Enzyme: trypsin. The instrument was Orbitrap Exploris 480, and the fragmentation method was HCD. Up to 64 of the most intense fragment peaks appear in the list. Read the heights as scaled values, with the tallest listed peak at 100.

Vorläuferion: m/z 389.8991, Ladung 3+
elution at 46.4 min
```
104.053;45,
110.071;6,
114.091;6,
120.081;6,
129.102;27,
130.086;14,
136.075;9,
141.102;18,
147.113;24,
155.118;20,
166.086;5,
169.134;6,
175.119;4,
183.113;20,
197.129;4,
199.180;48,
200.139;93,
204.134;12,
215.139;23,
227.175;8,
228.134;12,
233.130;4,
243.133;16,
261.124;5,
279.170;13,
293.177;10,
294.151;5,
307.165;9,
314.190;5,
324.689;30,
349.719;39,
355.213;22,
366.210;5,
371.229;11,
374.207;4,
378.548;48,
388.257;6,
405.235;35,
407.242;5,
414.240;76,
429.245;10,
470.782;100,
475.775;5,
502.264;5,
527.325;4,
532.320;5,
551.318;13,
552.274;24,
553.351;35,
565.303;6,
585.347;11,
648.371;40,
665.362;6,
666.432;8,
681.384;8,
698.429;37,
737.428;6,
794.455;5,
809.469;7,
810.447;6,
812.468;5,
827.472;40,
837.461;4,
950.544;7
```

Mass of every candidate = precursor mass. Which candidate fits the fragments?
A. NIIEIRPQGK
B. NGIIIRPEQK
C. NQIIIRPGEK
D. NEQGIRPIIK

A (NIIEIRPQGK). Count of matched b and y ions: 12 for A, 2 for B, 2 for C and 2 for D.

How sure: 0.99
Assigned peaks: 470.782 [y8++], 200.139 [a2], 414.240 [y7++], 199.180 [int. II-CO], 827.472 [y7], 349.719 [y6++], 698.429 [y6], 405.235 [y7-H2O++], 129.102 [y1-H2O], 147.113 [y1], 215.139 [int. IE-CO], 243.133 [int. IE], 130.086 [y1-NH3], 204.134 [y2], 228.134 [b2], 585.347 [y5], 293.177 [y5++], 429.245 [y4], 227.175 [int. II], 809.469 [y7-H2O], 810.447 [y7-NH3], 314.190 [y8+++], 527.325 [y9++]